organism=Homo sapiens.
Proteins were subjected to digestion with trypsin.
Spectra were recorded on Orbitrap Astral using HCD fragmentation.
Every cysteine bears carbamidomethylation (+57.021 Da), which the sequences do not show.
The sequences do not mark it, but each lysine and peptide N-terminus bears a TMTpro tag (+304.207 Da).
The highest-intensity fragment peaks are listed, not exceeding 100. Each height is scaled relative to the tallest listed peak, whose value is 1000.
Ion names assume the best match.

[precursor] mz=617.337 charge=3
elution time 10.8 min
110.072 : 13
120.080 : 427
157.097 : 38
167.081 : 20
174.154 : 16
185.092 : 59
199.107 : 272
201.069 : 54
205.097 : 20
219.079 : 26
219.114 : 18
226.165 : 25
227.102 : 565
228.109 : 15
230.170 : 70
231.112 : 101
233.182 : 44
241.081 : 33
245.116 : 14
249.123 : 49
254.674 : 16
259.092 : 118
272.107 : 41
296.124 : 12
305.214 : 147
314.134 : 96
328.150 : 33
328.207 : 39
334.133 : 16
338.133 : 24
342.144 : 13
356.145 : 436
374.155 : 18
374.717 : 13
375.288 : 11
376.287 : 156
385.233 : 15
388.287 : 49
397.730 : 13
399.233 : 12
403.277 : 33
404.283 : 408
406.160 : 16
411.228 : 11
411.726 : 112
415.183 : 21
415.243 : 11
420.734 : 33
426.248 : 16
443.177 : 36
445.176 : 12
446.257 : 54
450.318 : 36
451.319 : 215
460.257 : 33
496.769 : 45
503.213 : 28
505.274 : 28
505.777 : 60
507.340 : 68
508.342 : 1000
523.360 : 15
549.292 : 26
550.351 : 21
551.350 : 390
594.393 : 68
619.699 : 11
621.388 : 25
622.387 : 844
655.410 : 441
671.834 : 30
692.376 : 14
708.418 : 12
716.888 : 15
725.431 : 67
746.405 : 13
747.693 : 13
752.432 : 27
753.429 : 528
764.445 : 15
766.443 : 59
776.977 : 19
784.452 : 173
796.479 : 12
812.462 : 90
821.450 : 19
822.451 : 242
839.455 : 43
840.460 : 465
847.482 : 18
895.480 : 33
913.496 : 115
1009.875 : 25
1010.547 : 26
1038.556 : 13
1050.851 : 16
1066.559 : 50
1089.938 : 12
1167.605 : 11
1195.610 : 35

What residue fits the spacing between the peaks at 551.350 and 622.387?
The gap amounts to 71.037; the matching residue is alanine (A) at residue mass 71.037.

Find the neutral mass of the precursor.
1848.989 Da, where the mass equals 3 times (m/z − 1.00728).

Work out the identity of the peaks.
451.319 y1; 226.165 y1 2+; 508.342 y2; 254.674 y2 2+; 655.410 y3; 328.207 y3 2+; 784.452 y4; 913.496 y5; 1010.547 y6; 505.777 y6 2+; 549.292 y7 2+; 404.283 b1; 551.350 b2; 622.387 b3; 753.429 b4; 840.460 b5; 1066.559 b7; 1195.610 b8; 766.443 y4-H2O; 895.480 y5-H2O; 496.769 y6-H2O 2+; 822.451 b5-H2O; 376.287 a1; 523.360 a2; 594.393 a3; 725.431 a4; 812.462 a5; 1038.556 a7; 1167.605 a8; 157.097 int SP-CO; 167.081 int SP-H2O; 185.092 int SP; 199.107 int PE-CO; 201.069 int MS-H2O; 205.097 int FG; 219.079 int MS; 219.114 int FA; 227.102 int PE; 241.081 int EE-H2O; 259.092 int EE; 296.124 int SPE-H2O; 314.134 int SPE; 338.133 int PEE-H2O; 356.145 int PEE; 406.160 int EEF; 443.177 int SPEE; 445.176 int MSPE; 503.213 int PEEF; 120.080 F immonium; 305.214 intact tag

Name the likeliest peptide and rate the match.
VFAMSPEEFGK
Match confidence: almost certain, 99%

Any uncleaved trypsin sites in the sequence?
No site was missed.

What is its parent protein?
Dematin (DMTN, Q08495), residues 379 to 389.

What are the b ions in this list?
b1, b2, b3, b4, b5, b7 and b8.

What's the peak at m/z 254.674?
Identity of m/z 254.674: y2 2+ - the last 2 residues (GK), charge 2+.